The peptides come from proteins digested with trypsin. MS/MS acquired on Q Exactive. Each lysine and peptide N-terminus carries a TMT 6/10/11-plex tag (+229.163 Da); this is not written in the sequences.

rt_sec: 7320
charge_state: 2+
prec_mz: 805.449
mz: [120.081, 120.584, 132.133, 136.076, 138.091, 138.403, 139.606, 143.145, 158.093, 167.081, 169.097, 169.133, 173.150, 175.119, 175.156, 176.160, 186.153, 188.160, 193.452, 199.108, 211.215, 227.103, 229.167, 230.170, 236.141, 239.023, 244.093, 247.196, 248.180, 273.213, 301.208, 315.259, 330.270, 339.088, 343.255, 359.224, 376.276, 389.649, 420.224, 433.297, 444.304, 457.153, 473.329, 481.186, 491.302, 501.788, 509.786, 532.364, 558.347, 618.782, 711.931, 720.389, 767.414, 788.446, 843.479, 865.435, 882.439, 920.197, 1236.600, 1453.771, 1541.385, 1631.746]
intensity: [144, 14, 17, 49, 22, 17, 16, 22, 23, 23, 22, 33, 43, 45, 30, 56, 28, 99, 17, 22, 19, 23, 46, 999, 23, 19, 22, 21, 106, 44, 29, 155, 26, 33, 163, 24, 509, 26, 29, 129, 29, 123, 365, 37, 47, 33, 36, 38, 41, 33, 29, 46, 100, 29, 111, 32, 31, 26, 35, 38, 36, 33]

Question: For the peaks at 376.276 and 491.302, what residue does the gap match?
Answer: Peak-to-peak difference 115.026; matches aspartate (D), residue mass 115.027.

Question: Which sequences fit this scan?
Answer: ITNGLDFEDK [very high]

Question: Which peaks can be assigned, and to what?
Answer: tag ion at 230.170 | y1 at 376.276 | b1 at 343.255 | a1 at 315.259 | immonium F at 120.081 | b6 at 843.479 | y4 at 767.414 | y2 at 491.302 | b3 at 558.347 | y5 at 882.439 | b2 at 444.304

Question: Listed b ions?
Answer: b1, b2, b3 and b6.

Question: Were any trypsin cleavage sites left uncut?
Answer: None present.

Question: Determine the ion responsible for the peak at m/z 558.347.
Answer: m/z 558.347 is b3: the first 3 residues (ITN), charge 1+.